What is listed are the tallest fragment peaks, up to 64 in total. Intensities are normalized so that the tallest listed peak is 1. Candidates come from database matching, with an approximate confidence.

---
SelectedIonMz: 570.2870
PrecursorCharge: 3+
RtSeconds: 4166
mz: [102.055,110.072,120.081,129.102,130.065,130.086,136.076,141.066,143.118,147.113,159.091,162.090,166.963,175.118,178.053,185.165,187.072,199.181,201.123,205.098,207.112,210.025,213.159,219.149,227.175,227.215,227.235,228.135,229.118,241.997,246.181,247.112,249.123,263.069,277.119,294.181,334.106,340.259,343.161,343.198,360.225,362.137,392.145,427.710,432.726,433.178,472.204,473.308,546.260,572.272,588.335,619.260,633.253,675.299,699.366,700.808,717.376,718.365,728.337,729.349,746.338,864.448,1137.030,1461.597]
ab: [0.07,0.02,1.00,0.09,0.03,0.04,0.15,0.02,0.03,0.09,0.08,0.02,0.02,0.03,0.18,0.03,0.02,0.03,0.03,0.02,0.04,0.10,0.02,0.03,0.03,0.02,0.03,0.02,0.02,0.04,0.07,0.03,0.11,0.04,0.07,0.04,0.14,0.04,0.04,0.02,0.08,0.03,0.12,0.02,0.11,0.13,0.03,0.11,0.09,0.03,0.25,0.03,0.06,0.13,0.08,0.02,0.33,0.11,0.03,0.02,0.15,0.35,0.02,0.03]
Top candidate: ADM[Oxidation]VIEAVFEDLNVK - almost certain
Theoretical neutral mass: 1707.8389 Da
Precursor error: +0.1 ppm
Share of listed intensity explained: 74%
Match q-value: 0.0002
Organism: Felis catus
Residues whose order the peaks leave open: A1-D2
Peak assignments: 102.06 (E immonium); 120.08 (F immonium); 129.10 (y1-H2O); 130.09 (y1-NH3); 147.11 (y1); 185.17 (internal VI-CO); 187.07 (b2); 201.12 (internal DL-CO); 213.16 (internal VI); 228.14 (internal LN); 229.12 (internal DL); 246.18 (y2); 247.11 (internal M[Oxidation]V); 249.12 (internal FE-CO); 263.07 (internal DM[Oxidation]); 277.12 (internal FE); 334.11 (b3); 343.16 (internal DLN); 343.20 (y3-NH3); 360.23 (y3); 362.14 (internal DM[Oxidation]V); 392.15 (internal FED); 432.73 (y7^2); 433.18 (b4); 472.20 (internal EDLN); 473.31 (y4); 546.26 (b5); 588.34 (y5); 675.30 (b6); 699.37 (y6-H2O); 717.38 (y6); 746.34 (b7); 864.45 (y7)

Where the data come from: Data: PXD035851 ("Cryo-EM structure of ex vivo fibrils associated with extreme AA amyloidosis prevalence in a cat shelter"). The specimen is from Felis catus. Sample details: strain: domestic short hair; material: kidney; health: AA amyloidosis with renal failure; setting: animal shelter. Digestion enzyme: trypsin. Acquisition: HCD on Q Exactive.